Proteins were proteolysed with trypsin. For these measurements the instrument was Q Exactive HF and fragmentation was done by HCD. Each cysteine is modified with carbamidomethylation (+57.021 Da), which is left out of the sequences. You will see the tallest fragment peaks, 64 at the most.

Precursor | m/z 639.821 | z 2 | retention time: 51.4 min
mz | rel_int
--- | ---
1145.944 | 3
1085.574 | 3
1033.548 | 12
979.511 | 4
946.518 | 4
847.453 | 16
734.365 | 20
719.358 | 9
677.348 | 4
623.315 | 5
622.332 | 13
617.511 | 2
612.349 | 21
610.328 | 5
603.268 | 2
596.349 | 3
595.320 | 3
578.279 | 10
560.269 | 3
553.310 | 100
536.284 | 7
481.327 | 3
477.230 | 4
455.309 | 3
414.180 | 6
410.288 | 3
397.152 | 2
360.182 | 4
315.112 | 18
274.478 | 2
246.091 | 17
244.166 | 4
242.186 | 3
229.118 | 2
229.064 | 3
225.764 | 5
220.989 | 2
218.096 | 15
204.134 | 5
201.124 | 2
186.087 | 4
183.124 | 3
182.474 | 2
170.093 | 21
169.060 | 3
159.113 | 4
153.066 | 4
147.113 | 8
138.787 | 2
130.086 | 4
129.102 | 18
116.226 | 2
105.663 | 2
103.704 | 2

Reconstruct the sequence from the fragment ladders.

At charge 2+, a precursor m/z of 639.821 gives a neutral mass of 1277.627 Da.

y series, C-terminal residue first, counted from water plus a proton (19.018):
y1 147.113: +128.095 = K
y2 204.134: +57.021 = G
y? 477.230: +273.096 = a gap that fits C(+57.02) + L/I, or S + W (order open)
y? 578.279: +101.049 = T
y? 677.348: +99.069 = V
y? 734.365: +57.017 = G
y? 847.453: +113.088 = L/I
y? 946.518: +99.065 = V
y? 1033.548: +87.030 = S
Remainder from the last y ion to MH+: 245.09 = a gap that fits M + N (order open)

Putting the steps together: [gap 245.09]SVLGVT[gap 273.096]GK. This is not a full sequence. L is written for L/I.

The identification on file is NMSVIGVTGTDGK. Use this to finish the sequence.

The gap of 245.09 is NM, calculated 245.083.
The gap of 273.096 is GTD, calculated 273.096.
The peptide's calculated mass is 1277.629 Da.

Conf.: 99%
Ion assignments: 734.365 y(8)+, 129.102 y(1)-H2O+, 315.112 b(3)-H2O+, 246.091 b(2)+, 847.453 y(9)+, 218.096 a(2)+, 1033.548 y(11)+, 578.279 y(6)+, 147.113 y(1)+, 414.180 b(4)-H2O+, 204.134 y(2)+, 677.348 y(7)+, 130.086 y(1)-NH3+, 946.518 y(10)+, 477.230 y(5)+, 560.269 y(6)-H2O+, 229.064 b(2)-NH3+